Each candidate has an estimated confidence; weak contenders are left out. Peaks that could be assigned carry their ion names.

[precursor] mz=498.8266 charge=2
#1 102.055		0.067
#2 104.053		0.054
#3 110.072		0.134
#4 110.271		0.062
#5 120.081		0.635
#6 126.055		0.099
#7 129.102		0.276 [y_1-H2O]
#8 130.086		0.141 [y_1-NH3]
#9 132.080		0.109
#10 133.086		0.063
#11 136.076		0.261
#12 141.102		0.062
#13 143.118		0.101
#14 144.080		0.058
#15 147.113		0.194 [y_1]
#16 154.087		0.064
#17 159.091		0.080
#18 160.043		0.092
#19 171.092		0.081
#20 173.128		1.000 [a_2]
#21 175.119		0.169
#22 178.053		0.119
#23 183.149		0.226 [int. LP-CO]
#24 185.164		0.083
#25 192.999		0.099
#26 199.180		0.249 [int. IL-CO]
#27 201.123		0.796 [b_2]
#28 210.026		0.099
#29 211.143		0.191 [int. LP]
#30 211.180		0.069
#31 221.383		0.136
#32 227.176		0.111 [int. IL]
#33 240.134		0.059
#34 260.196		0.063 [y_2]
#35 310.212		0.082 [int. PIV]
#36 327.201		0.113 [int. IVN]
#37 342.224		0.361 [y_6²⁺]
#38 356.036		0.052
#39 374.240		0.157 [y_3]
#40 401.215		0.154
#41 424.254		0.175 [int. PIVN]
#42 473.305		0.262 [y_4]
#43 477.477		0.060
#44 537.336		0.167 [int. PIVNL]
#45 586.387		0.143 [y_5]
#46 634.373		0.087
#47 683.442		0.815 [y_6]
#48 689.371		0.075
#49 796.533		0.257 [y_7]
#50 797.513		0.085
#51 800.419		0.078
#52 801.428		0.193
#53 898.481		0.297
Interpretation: SILPIVNLK (near certain)
Modifications: none; Share of listed intensity explained: 59%; Bonds covered: 7 of 8; Protein: Armadillo repeat-containing protein 3 (Armc3, A2AU72)

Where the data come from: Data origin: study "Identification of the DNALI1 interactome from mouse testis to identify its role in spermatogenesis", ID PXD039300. The analysed material came from Mus musculus. The sample: material: testis; genotype: Dnali1 knockout; treatment: anti-DNALI1 immunoprecipitation; extract: anti-DNALI1 immunoprecipitate; method: Orbitrap Fusion HCD DDA. The peptides result from digestion with trypsin. Fragments with a clear isotope pattern were recalculated as singly charged ions.